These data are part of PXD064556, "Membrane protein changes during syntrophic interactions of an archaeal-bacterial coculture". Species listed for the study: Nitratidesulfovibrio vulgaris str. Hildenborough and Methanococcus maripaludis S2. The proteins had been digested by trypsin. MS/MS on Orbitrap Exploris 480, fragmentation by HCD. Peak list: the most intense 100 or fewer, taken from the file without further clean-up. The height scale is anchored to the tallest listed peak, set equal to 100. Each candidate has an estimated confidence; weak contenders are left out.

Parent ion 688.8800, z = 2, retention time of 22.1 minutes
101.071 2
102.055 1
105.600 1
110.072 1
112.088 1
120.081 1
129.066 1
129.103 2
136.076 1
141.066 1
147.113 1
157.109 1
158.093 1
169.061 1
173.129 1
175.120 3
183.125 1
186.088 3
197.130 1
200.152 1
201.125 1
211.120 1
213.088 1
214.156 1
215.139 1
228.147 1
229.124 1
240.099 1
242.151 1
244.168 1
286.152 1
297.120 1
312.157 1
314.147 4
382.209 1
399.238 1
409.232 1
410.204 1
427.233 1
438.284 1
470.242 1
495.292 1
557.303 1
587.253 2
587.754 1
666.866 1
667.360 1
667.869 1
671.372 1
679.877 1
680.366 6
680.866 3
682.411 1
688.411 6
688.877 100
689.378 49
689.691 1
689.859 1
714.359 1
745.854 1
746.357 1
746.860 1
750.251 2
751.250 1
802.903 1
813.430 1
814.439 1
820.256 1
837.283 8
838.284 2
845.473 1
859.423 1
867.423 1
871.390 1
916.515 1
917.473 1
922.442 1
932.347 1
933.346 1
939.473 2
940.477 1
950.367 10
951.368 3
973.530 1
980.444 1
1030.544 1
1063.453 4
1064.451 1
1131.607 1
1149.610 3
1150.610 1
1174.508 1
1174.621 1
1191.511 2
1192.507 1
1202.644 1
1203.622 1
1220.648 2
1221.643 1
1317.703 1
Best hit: RAPLPFYAGGTAR (secure)
Formula: C63H97N19O16
Cleavages seen: 10 of 12
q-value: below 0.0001
Protein match: aminomethyltransferase (gcvT, Q72BF2)
Position in protein: 345-357
Taxon: Nitratidesulfovibrio vulgaris
Residues whose order the peaks leave open: P3-L4, P5-F6
Annotated peaks: 175.12: y1, 939.47: y9, 470.24: y9²⁺, 1149.61: y11, 1220.65: y12, 228.15: b2, 438.28: b4, 682.41: b6, 845.47: b7, 916.52: b8, 973.53: b9, 1030.54: b10, 1131.61: b11, 1202.64: b12, 157.11: y1-H2O, 158.09: y1-NH3, 922.44: y9-NH3, 1203.62: y12-NH3, 211.12: b2-NH3, 557.30: b11-H2O²⁺, 200.15: a2, 679.88: p-H2O²⁺, 680.37: p-NH3²⁺, 688.88: p²⁺, 186.09: internal AGG, 112.09: imm(R-NH3), 120.08: imm(F), 136.08: imm(Y), 680.87: p-NH3²⁺ 13C, 689.38: p²⁺ 13C, 940.48: y9 13C, 1150.61: y11 13C, 1221.64: y12 13C